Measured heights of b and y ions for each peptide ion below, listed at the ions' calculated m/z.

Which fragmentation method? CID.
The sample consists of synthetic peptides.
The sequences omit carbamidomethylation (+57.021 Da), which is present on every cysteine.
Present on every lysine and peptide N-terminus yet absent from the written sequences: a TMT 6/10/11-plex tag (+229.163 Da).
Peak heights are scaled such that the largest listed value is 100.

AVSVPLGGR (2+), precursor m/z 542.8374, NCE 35
175.119	8	y(1)
232.140	2	y(2)
289.162	4	y(3)
301.207	49	b(1)
343.203	1	y(7)²⁺
400.276	44	b(2)
402.246	3	y(4)
487.308	38	b(3)
499.299	46	y(5)
586.376	100	b(4)
598.367	15	y(6)
683.429	3	b(5)
685.399	60	y(7)
784.468	65	y(8)
796.513	39	b(6)
853.534	14	b(7)
910.556	21	b(8)

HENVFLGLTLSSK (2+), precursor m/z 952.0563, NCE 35
367.229	15	b(1)
376.276	52	y(1)
463.308	11	y(2)
467.792	4	y(7)²⁺
496.272	17	b(2)
524.334	4	y(8)²⁺
550.340	18	y(3)
570.324	6	b(8)²⁺
597.868	2	y(9)²⁺
610.315	25	b(3)
620.848	3	b(9)²⁺
647.403	1	y(10)²⁺
663.424	10	y(4)
704.424	4	y(11)²⁺
709.383	27	b(4)
720.906	2	b(11)²⁺
764.472	27	y(5)
768.945	6	y(12)²⁺
856.451	27	b(5)
877.556	17	y(6)
934.577	100	y(7)
969.536	28	b(6)
1026.557	8	b(7)
1047.661	22	y(8)
1139.641	18	b(8)
1194.729	44	y(9)
1240.689	5	b(9)
1293.798	11	y(10)
1353.773	7	b(10)
1407.841	21	y(11)
1440.805	2	b(11)
1527.837	17	b(12)
1536.883	12	y(12)

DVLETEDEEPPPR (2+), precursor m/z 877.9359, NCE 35
272.172	4	y(2)
345.197	17	b(1)
369.224	4	y(3)
444.266	12	b(2)
466.277	100	y(4)
557.350	13	b(3)
595.320	5	y(5)
686.392	22	b(4)
705.841	5	y(12)²⁺
724.362	34	y(6)
787.440	7	b(5)
839.389	10	y(7)
916.482	11	b(6)
968.432	6	y(8)
1031.509	56	b(7)
1069.480	16	y(9)
1160.552	20	b(8)
1198.522	10	y(10)
1289.595	84	b(9)
1311.606	11	y(11)
1386.647	8	b(10)
1410.675	7	y(12)
1483.700	1	b(11)
1580.753	3	b(12)

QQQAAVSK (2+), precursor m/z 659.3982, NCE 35
358.229	39	b(1)
376.276	64	y(1)
416.758	7	y(6)²⁺
463.308	86	y(2)
486.287	25	b(2)
562.376	43	y(3)
614.346	100	b(3)
633.413	57	y(4)
685.383	39	b(4)
704.450	39	y(5)
756.420	50	b(5)
832.509	32	y(6)
855.489	61	b(6)
942.521	25	b(7)
960.568	75	y(7)

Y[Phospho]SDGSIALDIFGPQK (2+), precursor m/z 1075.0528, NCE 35
376.276	38	y(1)
473.200	13	b(1)
504.334	4	y(2)
517.298	2	y(7)²⁺
560.232	7	b(2)
573.840	4	y(8)²⁺
601.387	28	y(3)
609.358	2	y(9)²⁺
658.409	54	y(4)
665.900	2	y(10)²⁺
675.259	74	b(3)
709.416	2	y(11)²⁺
732.280	7	b(4)
737.927	4	y(12)²⁺
795.440	4	y(13)²⁺
805.477	50	y(5)
819.312	8	b(5)
838.956	6	y(14)²⁺
918.561	100	y(6)
932.396	16	b(6)
1003.434	49	b(7)
1033.588	86	y(7)
1116.518	24	b(8)
1146.672	24	y(8)
1217.709	32	y(9)
1231.545	79	b(9)
1330.793	11	y(10)
1344.629	25	b(10)
1417.825	5	y(11)
1474.847	60	y(12)
1491.697	35	b(11)
1548.719	15	b(12)
1589.874	9	y(13)
1645.771	5	b(13)
1676.906	9	y(14)
1773.830	13	b(14)

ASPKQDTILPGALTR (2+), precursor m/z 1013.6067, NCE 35
301.207	3	b(1)
388.239	5	b(2)
389.251	2	y(3)
460.288	1	y(4)
471.293	2	y(9)²⁺
517.309	2	y(5)
528.806	6	y(10)²⁺
593.845	4	b(7)²⁺
614.362	37	y(6)
650.387	6	b(8)²⁺
706.929	17	b(9)²⁺
727.446	14	y(7)
755.456	2	b(10)²⁺
771.464	2	y(12)²⁺
783.966	3	b(11)²⁺
819.991	51	y(13)²⁺
840.530	7	y(8)
842.550	8	b(4)
863.507	43	y(14)²⁺
876.027	3	b(13)²⁺
926.551	10	b(14)²⁺
941.578	100	y(9)
970.609	11	b(5)
1056.605	9	y(10)
1085.635	76	b(6)
1184.663	7	y(11)
1186.683	6	b(7)
1299.767	18	b(8)
1412.851	31	b(9)
1541.921	1	y(12)
1566.926	1	b(11)
1637.963	2	b(12)
1638.974	12	y(13)
1726.006	7	y(14)
1751.047	1	b(13)
1852.094	5	b(14)

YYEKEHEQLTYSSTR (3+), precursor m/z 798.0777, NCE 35
393.234	18	b(1)
450.231	11	y(4)
521.802	29	b(4)²⁺
556.297	14	b(2)
586.324	64	b(5)²⁺
611.297	14	y(10)²⁺
613.294	14	y(5)
654.853	68	b(6)²⁺
675.818	7	y(11)²⁺
685.339	32	b(3)
714.342	36	y(6)
719.374	100	b(7)²⁺
783.404	96	b(8)²⁺
827.426	29	y(7)
839.946	36	b(9)²⁺
854.447	32	y(12)²⁺
890.470	18	b(10)²⁺
918.968	18	y(13)²⁺
955.484	50	y(8)
972.001	14	b(11)²⁺
1000.500	50	y(14)²⁺
1015.517	14	b(12)²⁺
1042.597	4	b(4)
1084.527	32	y(9)
1109.557	61	b(14)²⁺
1171.640	11	b(5)
1221.586	32	y(10)
1308.699	4	b(6)
1350.628	11	y(11)
1437.741	14	b(7)

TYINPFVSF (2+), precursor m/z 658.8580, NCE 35
253.118	38	y(2)
352.187	4	y(3)
494.281	9	b(2)
596.308	18	y(5)
607.365	9	b(3)
710.351	7	y(6)
721.408	31	b(4)
965.529	20	b(6)
1064.598	100	b(7)
1151.630	2	b(8)

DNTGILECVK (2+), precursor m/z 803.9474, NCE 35
345.197	41	b(1)
376.276	64	y(1)
459.240	22	b(2)
475.344	23	y(2)
560.288	27	b(3)
617.309	48	b(4)
635.375	100	y(3)
730.393	88	b(5)
764.417	67	y(4)
843.477	55	b(6)
877.501	100	y(5)
972.520	79	b(7)
990.586	21	y(6)
1047.607	55	y(7)
1132.551	31	b(8)
1148.655	28	y(8)
1231.619	40	b(9)
1262.698	55	y(9)

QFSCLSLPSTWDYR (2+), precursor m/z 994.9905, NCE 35
338.182	63	y(2)
358.229	16	b(1)
453.209	2	y(3)
505.297	12	b(2)
592.329	11	b(3)
639.289	3	y(4)
740.336	4	y(5)
752.360	24	b(4)
816.380	1	y(13)²⁺
827.368	6	y(6)
865.444	32	b(5)
924.421	100	y(7)
952.476	57	b(6)
1037.505	31	y(8)
1065.560	63	b(7)
1124.537	33	y(9)
1162.613	2	b(8)
1237.621	13	y(10)
1249.645	5	b(9)
1350.693	4	b(10)
1397.652	10	y(11)
1484.684	21	y(12)
1536.772	3	b(11)
1631.752	20	y(13)
1651.799	59	b(12)
1814.862	5	b(13)

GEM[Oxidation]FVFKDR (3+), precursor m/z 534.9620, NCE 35
175.119	26	y(1)
324.206	1	y(3)²⁺
397.740	2	y(4)²⁺
416.234	9	b(2)
447.274	4	y(5)²⁺
520.808	5	y(6)²⁺
563.270	9	b(3)
594.326	12	y(7)²⁺
647.404	2	y(3)
657.370	2	b(7)²⁺
710.338	7	b(4)
714.883	100	b(8)²⁺
794.472	1	y(4)
809.406	2	b(5)